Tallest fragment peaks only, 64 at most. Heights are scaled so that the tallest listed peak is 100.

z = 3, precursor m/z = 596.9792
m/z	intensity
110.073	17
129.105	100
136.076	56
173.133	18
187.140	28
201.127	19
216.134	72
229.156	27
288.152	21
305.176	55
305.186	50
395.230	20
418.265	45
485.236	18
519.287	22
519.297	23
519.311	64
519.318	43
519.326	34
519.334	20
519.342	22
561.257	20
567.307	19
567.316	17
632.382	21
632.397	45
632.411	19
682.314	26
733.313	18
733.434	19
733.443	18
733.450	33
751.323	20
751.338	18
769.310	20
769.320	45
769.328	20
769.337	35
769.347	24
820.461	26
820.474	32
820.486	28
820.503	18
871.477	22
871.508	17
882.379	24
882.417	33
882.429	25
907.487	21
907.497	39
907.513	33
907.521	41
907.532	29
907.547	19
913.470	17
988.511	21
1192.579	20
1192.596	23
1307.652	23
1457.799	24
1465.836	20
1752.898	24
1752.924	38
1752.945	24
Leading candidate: SKDSTYSLSSTLTLSKA, probability 99%
Mods: none
Molecular formula: C76H129N19O30
Precursor error: +0.3 ppm
Matched intensity: 32%
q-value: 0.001
Measured neutral mass: 1787.916 Da
Annotation: 216.13: b2 | 519.31: y5 | 136.08: imm(Y) | 305.19: y3 | 632.40: y6 | 418.27: y4 | 769.34: b7 | 907.51: y9 | 882.42: b8 | 820.47: y8 | 682.31: b6 | 288.15: y3-NH3 | 751.32: b7-H2O | 201.13: y2-NH3 | 485.24: b9++ | 733.44: y7

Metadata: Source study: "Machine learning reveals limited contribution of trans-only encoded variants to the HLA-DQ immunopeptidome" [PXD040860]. Organism: Homo sapiens. Conditions of this sample: run type: fraction series; strain: IHW09052; material: HLA-homozygous B lymphoblastoid cells; medium: RPMI with 15% fetal bovine serum and sodium pyruvate; extract: HLA-DQ-bound peptides (SPVL3 antibody affinity eluate); fraction: RP-HPLC fraction 21. Take into account that no protease digestion was applied to these peptides. Mass spectrometer used: TripleTOF 5600.